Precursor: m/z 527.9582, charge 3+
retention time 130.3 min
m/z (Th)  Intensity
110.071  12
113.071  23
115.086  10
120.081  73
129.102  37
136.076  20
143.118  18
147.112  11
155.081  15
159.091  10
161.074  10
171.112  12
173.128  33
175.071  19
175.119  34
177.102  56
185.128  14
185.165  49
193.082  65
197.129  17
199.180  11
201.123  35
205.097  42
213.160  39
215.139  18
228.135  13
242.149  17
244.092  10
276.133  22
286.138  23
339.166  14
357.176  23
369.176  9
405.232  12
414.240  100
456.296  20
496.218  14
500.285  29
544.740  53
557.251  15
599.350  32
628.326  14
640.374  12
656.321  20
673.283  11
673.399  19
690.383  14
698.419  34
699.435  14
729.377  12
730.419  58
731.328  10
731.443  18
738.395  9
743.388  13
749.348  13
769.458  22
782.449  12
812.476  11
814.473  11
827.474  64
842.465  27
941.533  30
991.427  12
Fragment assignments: 175.119 y(1), 673.399 y(7), 730.419 y(8), 827.474 y(9), 414.240 y(9)++, 242.149 b(3), 557.251 b(6), 656.321 b(7), 599.350 y(6)-NH3, 405.232 y(9)-H2O++, 115.086 a(2), 628.326 a(7), 286.138 int(EGV)
Matches:
- AAVEEGVVPGGGTALVR, high
Chemical formula: C68H116N20O23 | Calculated mass: 1580.8522 Da | Error: +0.3 ppm | Matched intensity: 27% | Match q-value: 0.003 | Neutral mass: 1580.853 Da | Stretches of unproven order: A1-V3, E4-G6, G11-V16

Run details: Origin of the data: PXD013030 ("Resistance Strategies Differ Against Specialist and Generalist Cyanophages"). The sample: organism: Synechococcus; treatment: cyanophage infection. Proteolysis was carried out with trypsin. Mass spectrometer Q Exactive, fragmentation HCD.